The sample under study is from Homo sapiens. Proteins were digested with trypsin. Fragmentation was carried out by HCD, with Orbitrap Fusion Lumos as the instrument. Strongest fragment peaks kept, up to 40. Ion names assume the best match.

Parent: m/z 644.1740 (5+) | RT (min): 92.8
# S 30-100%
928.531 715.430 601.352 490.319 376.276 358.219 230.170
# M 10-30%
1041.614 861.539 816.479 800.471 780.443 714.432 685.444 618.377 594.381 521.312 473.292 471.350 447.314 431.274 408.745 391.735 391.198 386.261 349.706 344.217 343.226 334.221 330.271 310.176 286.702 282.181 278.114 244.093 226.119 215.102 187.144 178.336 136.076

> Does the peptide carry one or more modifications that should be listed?
Yes, it has acetylation on the N-terminus, a TMT 6/10/11-plex tag on K4, a TMT 6/10/11-plex tag on K13 and a TMT 6/10/11-plex tag on K21.

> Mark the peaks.
y(1) +K(tmt) at 376.28 | y(2) +N at 490.32 | y(3) +Q at 618.38 | y(4) +P at 715.43 | y(4)^2 at 358.22 | y(5) +T at 816.48 | y(5)^2 at 408.75 | y(9)^2 at 780.44 | b(2) +(ac)-AT at 215.10 | b(4) +LK(tmt) at 685.44 | b(4)^2 at 343.23 | b(5) +D at 800.47 | b(6) +Q at 928.53 | b(7) +L at 1041.61 | b(7)^2 at 521.31 | y(2)-NH3 at 473.29 | y(3)-NH3 at 601.35 | y(4)-NH3^2 at 349.71 | b(3)-H2O at 310.18 | b(4)-H2O^2 at 334.22 | b(5)-H2O^2 at 391.74 | internal PQ at 226.12 | internal DQ at 244.09 | internal YN at 278.11 | internal IYN at 391.20 | internal LK(tmt) at 471.35 | internal LK(tmt)DQ at 714.43 | imm. Y at 136.08 | whole tag at 230.17

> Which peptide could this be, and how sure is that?
(ac)-ATLK(tmt)DQLIYNLLK(tmt)EEQTPQNK(tmt) [very high, 99%]

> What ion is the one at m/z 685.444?
What appears at m/z 685.444 is b(4), namely the first 4 residues (ATLK), charge 1+.

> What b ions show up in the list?
b2, b4, b5, b6 and b7.

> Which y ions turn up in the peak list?
y1, y2, y3, y4, y5 and y9.

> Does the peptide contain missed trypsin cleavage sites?
2 altogether: after K4 and K13.